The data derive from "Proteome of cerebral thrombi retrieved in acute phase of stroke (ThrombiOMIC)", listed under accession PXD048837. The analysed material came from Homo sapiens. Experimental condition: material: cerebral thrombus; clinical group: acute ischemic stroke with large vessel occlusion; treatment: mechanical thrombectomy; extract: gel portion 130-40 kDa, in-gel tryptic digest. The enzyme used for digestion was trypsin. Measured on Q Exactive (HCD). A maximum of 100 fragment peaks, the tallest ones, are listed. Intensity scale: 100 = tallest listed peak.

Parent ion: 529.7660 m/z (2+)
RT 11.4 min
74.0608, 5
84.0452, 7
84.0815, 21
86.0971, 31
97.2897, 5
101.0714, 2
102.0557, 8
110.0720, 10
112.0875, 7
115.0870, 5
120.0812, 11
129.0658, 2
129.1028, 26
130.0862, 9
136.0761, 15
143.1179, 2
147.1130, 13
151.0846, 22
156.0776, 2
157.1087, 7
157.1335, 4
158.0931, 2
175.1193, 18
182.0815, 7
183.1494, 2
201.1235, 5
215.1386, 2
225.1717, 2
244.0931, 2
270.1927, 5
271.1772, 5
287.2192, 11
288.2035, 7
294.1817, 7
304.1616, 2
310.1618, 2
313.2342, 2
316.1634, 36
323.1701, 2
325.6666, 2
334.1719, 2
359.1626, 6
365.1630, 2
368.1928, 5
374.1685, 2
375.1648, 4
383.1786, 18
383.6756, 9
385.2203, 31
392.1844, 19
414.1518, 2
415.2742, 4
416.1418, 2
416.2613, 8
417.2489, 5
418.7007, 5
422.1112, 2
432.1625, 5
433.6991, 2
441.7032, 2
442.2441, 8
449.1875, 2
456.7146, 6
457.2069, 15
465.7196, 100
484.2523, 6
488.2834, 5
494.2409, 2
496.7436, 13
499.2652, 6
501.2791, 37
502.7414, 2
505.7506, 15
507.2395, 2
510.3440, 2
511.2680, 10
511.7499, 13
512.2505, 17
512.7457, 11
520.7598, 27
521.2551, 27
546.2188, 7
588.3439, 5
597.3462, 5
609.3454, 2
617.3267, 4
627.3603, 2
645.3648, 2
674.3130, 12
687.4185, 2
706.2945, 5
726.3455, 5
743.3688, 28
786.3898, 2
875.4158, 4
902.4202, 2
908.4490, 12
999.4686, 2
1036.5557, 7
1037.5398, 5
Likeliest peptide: RLDGSVDFK plus a sodium ion in place of a proton (+21.982 Da), site not determined
Probability: 90%
Matched peaks: imm(K-NH3) (84.08), imm(L/I) (86.10), imm(R-NH3) (112.09), imm(F) (120.08), y1-H2O (129.10), y1-NH3 (130.09), y1 (147.11), b2 (270.19), y2 (294.18), b3-NH3 (368.19), b7 2+ (383.18), b3 (385.22), b4 (442.24), b8 2+ (456.71), b5-H2O (511.27), b5-NH3 (512.25), precursor-H2O 2+ (520.76), precursor-NH3 2+ (521.26), y6 (674.31), y8 (902.42)